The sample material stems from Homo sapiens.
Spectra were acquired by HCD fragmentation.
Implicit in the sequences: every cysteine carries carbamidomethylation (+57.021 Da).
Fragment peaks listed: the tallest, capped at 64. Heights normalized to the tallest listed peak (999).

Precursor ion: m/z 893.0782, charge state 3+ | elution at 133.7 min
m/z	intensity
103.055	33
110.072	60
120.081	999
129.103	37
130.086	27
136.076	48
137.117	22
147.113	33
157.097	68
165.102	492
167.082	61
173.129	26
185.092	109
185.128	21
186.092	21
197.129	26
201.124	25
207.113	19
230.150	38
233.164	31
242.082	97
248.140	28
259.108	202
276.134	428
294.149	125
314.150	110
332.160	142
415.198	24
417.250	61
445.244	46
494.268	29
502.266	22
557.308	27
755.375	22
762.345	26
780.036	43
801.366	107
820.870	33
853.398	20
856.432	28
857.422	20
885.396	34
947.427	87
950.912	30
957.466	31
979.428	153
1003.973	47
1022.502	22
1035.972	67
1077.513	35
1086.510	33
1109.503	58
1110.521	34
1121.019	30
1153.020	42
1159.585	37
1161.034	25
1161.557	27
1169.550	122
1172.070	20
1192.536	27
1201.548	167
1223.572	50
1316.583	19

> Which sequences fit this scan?
FQPSFLGMESCGIHETTFNSIM(+15.99)K
Assignment confidence: near certain, 99%

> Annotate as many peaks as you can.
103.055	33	?
110.072	60	immonium H
120.081	999	immonium F
129.103	37	y1-H2O
130.086	27	y1-NH3
136.076	48	?
137.117	22	?
147.113	33	y1
157.097	68	internal-PS-CO
165.102	492	?
167.082	61	internal-PS-H2O
173.129	26	internal-SI-CO
185.092	109	internal-PS
185.128	21	?
186.092	21	?
197.129	26	?
201.124	25	internal-SI
207.113	19	?
230.150	38	y2-CH4SO
233.164	31	?
242.082	97	?
248.140	28	a2
259.108	202	b2-NH3
276.134	428	b2
294.149	125	y2
314.150	110	internal-PSF-H2O
332.160	142	internal-PSF
415.198	24	?
417.250	61	?
445.244	46	internal-PSFL
494.268	29	y4
502.266	22	internal-PSFLG
557.308	27	?
755.375	22	y6
762.345	26	?
780.036	43	?
801.366	107	y21 3+
820.870	33	y14 2+
853.398	20	y15-CH4SO 2+
856.432	28	y7
857.422	20	?
885.396	34	y15 2+
947.427	87	y17-CH4SO 2+
950.912	30	y16 2+
957.466	31	y8
979.428	153	y17 2+
1003.973	47	y18-CH4SO 2+
1022.502	22	?
1035.972	67	y18 2+
1077.513	35	?
1086.510	33	y9
1109.503	58	y19 2+
1110.521	34	?
1121.019	30	y20-CH4SO 2+
1153.020	42	y20 2+
1159.585	37	?
1161.034	25	?
1161.557	27	?
1169.550	122	y21-CH4SO 2+
1172.070	20	?
1192.536	27	b21 2+
1201.548	167	y21 2+
1223.572	50	y10
1316.583	19	?